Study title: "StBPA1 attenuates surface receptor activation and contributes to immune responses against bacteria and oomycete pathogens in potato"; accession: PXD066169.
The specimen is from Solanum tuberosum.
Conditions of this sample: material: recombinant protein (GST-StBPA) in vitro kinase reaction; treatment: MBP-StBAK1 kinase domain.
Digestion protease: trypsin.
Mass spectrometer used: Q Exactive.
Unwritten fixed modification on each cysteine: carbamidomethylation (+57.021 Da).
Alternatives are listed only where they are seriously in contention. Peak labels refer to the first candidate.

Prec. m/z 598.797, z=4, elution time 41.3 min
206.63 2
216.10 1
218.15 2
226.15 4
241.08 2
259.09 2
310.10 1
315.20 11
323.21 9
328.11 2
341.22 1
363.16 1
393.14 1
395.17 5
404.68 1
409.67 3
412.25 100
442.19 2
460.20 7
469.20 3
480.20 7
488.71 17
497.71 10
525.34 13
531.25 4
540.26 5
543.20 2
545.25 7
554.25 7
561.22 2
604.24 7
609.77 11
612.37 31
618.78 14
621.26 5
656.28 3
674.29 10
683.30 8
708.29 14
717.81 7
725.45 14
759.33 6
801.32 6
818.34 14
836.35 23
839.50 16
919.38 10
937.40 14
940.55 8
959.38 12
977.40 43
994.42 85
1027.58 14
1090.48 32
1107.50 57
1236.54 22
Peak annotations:
* 218.15 = y2 +KA
* 315.20 = y3 +P
* 412.25 = y4 +P
* 206.63 = y4^2
* 525.34 = y5 +L
* 612.37 = y6 +S
* 725.45 = y7 +L
* 839.50 = y8 +N
* 940.55 = y9 +T
* 1027.58 = y10 +S
* 395.17 = b3 +QEH
* 621.26 = b5 +PE
* 708.29 = b6 +S
* 836.35 = b7 +Q
* 937.40 = b8 +T
* 469.20 = b8^2
* 994.42 = b9 +G
* 497.71 = b9^2
* 1107.50 = b10 +I
* 554.25 = b10^2
* 1236.54 = b11 +E
* 618.78 = b11^2
* 683.30 = b12^2 +E
* 241.08 = b2-NH3
* 604.24 = b5-NH3
* 818.34 = b7-H2O
* 409.67 = b7-H2O^2
* 919.38 = b8-H2O
* 460.20 = b8-H2O^2
* 977.40 = b9-NH3
* 488.71 = b9-H2O^2
* 1090.48 = b10-NH3
* 545.25 = b10-H2O^2
* 609.77 = b11-H2O^2
* 674.29 = b12-H2O^2
* 717.81 = b13-H2O^2
* 216.10 = internal SQ
* 226.15 = internal PK
* 259.09 = internal EE
* 323.21 = internal PPK
Peptide: QEHPESQTGIEESTNLSLPPKA (prob. 99%)
Theoretical neutral mass: 2391.1554 Da | Cleavages seen: 17 of 21 | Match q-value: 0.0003 | Taxon: Solanum tuberosum | Observed mass: 2391.159 Da